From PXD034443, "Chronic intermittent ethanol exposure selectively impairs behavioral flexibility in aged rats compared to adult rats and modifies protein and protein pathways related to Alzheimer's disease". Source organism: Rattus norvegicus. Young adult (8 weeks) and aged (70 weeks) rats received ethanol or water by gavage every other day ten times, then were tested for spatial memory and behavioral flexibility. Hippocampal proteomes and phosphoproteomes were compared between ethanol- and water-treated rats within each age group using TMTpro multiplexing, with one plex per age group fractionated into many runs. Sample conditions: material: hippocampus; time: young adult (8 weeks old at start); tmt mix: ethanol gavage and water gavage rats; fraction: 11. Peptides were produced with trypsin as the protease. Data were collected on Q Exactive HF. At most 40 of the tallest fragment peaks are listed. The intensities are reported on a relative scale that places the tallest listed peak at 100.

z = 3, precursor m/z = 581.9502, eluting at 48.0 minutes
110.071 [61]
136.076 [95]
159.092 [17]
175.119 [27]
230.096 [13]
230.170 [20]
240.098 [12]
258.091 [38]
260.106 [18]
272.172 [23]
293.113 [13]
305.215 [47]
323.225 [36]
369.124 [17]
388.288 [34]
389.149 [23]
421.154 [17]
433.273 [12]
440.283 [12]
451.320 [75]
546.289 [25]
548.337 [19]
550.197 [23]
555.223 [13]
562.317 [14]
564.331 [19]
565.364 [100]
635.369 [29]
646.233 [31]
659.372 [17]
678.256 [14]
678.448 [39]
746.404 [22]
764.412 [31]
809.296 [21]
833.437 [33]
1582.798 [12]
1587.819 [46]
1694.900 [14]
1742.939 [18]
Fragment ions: y_1 +K[TMTpro] 451.320, y_2 +N 565.364, y_3 +L 678.448, b_2 +VC[Carbamidomethyl] 260.106, b_3 +E 389.149, b_5 +PC[Carbamidomethyl] 646.233, b_6 +Y 809.296, y_2-NH3 548.337, int(PC[Carbamidomethyl]Y) 421.154, int(EPC[Carbamidomethyl]Y) 550.197, int(PC[Carbamidomethyl]YEQ) 678.256, Y immonium 136.076, tag ion 305.215
Sequences that fit:
- VC[Carbamidomethyl]EPC[Carbamidomethyl]YEQLNK[TMTpro]: 0.99
Calculated monoisotopic mass: 1742.8292 Da
Mass error: -0.3 ppm
Bond coverage: 7 of 10
Protein's organism: Rattus norvegicus
Measured neutral mass: 1742.829 Da
Residues whose order the peaks leave open: V1-C2, P4-C5, E7-Q8